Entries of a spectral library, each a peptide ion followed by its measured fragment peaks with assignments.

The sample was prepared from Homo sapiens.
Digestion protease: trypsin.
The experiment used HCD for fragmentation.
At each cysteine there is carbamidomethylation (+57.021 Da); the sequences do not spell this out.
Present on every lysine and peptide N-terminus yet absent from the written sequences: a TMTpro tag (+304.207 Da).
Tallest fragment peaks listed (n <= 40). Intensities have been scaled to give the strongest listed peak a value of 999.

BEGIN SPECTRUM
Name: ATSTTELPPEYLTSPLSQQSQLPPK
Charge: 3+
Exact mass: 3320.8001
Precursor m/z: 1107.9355
mz | Height | annotation
1008.553 | 643 | b7
980.558 | 70 | a7
973.600 | 28 | y6
895.468 | 431 | b6
877.458 | 50 | b6-18
867.481 | 47 | a6
788.382 | 26 | 
770.375 | 41 | 
769.384 | 25 | 
766.434 | 61 | b5
758.509 | 73 | y4
752.361 | 26 | 
748.411 | 26 | b5-18
701.348 | 30 | int. PPEYLT
683.340 | 56 | 
665.379 | 57 | b4
645.426 | 999 | y3
644.422 | 44 | 
641.326 | 23 | int. PLSQQS
627.417 | 27 | y3-18
600.301 | 63 | int. PPEYL
572.306 | 27 | 
564.330 | 38 | b3
554.292 | 43 | int. PLSQQ
548.373 | 220 | y2
487.217 | 72 | int. PPEY
477.299 | 38 | b2
459.223 | 46 | 
451.321 | 279 | y1
426.235 | 29 | int. PLSQ
376.253 | 50 | b1
344.157 | 36 | int. SQQ
324.155 | 100 | int. PPE
323.217 | 65 | y3^2+
298.176 | 33 | int. SPL
274.691 | 27 | y2^2+
216.098 | 49 | int. SQ
211.144 | 36 | int. LP
183.149 | 24 | int. LP-28
112.063 | 29 | 
END SPECTRUM
Confidence: 0.99